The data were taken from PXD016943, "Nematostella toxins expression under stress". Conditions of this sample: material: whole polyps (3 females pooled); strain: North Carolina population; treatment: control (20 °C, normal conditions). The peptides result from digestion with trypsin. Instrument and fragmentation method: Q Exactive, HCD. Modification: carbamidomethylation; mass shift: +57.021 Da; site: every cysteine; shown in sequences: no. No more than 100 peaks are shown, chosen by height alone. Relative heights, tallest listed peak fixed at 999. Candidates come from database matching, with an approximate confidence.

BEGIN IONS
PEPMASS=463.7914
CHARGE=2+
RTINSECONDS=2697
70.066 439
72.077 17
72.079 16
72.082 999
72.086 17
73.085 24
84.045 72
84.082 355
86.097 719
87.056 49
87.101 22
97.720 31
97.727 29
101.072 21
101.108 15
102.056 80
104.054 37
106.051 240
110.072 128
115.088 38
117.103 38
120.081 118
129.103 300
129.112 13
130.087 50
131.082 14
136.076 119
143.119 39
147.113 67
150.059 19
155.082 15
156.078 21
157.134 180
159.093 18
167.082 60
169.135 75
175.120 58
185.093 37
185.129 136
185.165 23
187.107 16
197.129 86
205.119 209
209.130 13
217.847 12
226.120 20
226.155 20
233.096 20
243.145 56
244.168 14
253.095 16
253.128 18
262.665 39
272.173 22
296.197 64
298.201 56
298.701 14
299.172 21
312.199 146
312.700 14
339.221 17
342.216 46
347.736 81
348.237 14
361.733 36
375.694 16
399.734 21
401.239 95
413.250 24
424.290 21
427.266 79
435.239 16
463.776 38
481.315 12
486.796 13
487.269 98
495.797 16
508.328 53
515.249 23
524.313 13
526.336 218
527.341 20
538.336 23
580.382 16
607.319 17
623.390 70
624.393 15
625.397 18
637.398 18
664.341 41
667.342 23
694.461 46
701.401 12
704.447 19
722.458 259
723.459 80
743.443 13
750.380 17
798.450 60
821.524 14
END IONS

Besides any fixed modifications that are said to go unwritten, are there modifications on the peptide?
None.

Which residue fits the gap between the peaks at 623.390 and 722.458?
Gap 99.068: valine (V), residue mass 99.068.

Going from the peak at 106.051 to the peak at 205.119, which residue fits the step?
Peak-to-peak difference 99.068; matches valine (V), residue mass 99.068.

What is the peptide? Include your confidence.
LANKVPVVS - 99%

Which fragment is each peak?
70.066: P immonium, 72.082: V immonium, 73.085: V immonium+i, 84.082: K-NH3 immonium, 86.097: L/I immonium, 87.056: N immonium, 87.101: L/I immonium+i, 101.108: K immonium, 106.051: y(1), 157.134: a(2), 169.135: int(VP-CO), 185.129: b(2), 187.107: y(2)-H2O, 197.129: int(VP), 205.119: y(2), 243.145: int(NK), 296.197: int(VPV), 299.172: b(3), 312.199: b(6)^2, 312.700: b(6)^2+i, 342.216: int(NKV), 361.733: b(7)^2, 401.239: y(4), 413.250: int(ANKV), 424.290: int(KVPV), 427.266: b(4), 508.328: b(5)-H2O, 526.336: b(5), 527.341: b(5)+i, 623.390: b(6), 624.393: b(6)+i, 694.461: a(7), 704.447: b(7)-H2O, 722.458: b(7), 723.459: b(7)+i, 821.524: b(8)

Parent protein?
Uncharacterized protein (NEMVEDRAFT_v1g70038, A7S7J2), residues 326 to 334 (shared; other genes: 2).

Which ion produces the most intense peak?
The peak at m/z 72.082 comes from V immonium, that is, the immonium ion of valine.

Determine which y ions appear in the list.
y1, y2 and y4.